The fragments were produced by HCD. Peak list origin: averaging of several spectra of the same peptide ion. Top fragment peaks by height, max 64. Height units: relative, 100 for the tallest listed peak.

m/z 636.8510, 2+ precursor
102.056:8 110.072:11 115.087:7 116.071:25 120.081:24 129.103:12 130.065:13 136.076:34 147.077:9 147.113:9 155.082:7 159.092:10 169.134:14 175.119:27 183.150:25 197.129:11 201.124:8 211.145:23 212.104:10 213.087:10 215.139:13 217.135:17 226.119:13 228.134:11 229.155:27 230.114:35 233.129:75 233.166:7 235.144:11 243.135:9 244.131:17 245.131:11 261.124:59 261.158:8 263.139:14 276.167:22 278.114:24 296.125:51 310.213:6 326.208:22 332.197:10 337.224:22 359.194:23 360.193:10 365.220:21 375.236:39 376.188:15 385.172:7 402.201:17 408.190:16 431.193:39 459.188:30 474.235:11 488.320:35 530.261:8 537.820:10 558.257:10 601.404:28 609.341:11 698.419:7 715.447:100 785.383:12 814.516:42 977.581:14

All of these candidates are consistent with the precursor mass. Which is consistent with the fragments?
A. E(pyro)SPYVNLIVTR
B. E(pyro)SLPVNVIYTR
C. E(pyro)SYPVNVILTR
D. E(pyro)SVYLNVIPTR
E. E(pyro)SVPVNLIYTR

Option A. Totals of matched b and y ions: 13 for A, 3 for B, 8 for C, 3 for D and 3 for E.

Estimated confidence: 0.99
Peak identities: immonium Y 136.08; y1 175.12; y2 276.17; b3-H2O 278.11; b3 296.13; PYV internal 360.19; y3 375.24; a4 431.19; b4 459.19; PYVN internal 474.24; y4 488.32; a5 530.26; y9++ 537.82; b5 558.26; y5 601.40; y6-NH3 698.42; y6 715.45; b7 785.38; y7 814.52; y8 977.58